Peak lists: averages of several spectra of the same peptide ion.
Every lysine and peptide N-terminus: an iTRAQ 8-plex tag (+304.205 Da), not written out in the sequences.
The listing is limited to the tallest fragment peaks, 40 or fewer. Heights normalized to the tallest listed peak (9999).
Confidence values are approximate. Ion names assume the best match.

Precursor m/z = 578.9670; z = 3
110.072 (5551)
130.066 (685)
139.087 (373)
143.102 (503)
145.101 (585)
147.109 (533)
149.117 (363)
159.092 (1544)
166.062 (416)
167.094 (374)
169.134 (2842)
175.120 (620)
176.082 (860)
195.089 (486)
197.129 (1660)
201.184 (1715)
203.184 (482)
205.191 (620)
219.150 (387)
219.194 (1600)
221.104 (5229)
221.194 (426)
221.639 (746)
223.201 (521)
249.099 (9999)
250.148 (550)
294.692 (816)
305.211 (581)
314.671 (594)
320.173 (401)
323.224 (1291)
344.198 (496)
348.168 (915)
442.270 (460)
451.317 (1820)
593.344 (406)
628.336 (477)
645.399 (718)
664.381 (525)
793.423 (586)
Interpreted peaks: 110.07: imm. H, 159.09: imm. W, 175.12: y1, 221.64: b1++, 250.15: b2++, 305.21: tag ion, 314.67: b3++, 442.27: b1, 593.34: y5, 628.34: b3, 664.38: y6, 793.42: y7
Proposed sequence: HGEWQEASLAFR
Certainty: secure
Molecular formula: C71[13C]7H115N22[15N]O22 | Monoisotopic mass: 1733.8792 Da | Bond coverage: 7 of 11 | Protein match: Protein HemY (hemY, P0ACB7) | Location: 341-352 | Residues the ladder does not order: W4-Q5, S8-F11

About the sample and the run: The specimen is from Escherichia coli. Fragmentation | HCD.